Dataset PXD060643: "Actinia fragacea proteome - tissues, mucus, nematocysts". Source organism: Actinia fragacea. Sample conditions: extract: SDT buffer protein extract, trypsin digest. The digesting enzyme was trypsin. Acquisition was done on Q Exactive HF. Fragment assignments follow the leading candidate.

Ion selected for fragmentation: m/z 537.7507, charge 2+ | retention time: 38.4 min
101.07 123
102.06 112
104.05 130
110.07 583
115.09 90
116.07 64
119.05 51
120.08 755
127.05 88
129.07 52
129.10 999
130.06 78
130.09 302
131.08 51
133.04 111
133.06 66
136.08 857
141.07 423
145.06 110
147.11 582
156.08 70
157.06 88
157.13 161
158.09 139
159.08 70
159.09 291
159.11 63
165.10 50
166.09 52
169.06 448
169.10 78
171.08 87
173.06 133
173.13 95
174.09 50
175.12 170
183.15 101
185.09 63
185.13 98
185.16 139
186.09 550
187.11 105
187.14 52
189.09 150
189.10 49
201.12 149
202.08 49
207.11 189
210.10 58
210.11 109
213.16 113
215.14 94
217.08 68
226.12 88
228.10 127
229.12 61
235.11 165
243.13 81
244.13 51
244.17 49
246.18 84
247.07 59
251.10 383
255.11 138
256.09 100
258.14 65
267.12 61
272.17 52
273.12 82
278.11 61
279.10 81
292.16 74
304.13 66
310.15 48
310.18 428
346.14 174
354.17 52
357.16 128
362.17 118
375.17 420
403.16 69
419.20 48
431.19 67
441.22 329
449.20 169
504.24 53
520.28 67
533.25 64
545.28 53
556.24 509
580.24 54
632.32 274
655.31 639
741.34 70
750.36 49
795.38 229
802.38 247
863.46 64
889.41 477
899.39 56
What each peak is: 147.11 (y1 +K), 310.18 (y2 +Y), 441.22 (y3 +M), 556.24 (y4 +D), 655.31 (y5 +V), 802.38 (y6 +F), 889.41 (y7 +S), 186.09 (b2 +AN), 273.12 (b3 +S), 129.10 (y1-H2O), 130.09 (y1-NH3), 292.16 (y2-H2O), 169.06 (b2-NH3), 255.11 (b3-H2O), 256.09 (b3-NH3), 403.16 (b4-NH3), 158.09 (a2), 174.09 (internal NS-CO), 202.08 (internal NS), 207.11 (internal SF-CO), 235.11 (internal SF), 247.07 (internal DM), 346.14 (internal VDM), 362.17 (internal FVD), 449.20 (internal SFVD), 104.05 (imm(M)), 120.08 (imm(F)), 136.08 (imm(Y))
Candidates:
1. ANSFVDMYK (prob. 99%)
Modifications: none | Chemical formula: C48H71N11O15S | Calculated mass: 1073.4852 Da | Bond coverage: 7 of 8 | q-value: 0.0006 | Protein match: Protein CASC4-like isoform X1 (LOC116302212, A0A6P8IKI6)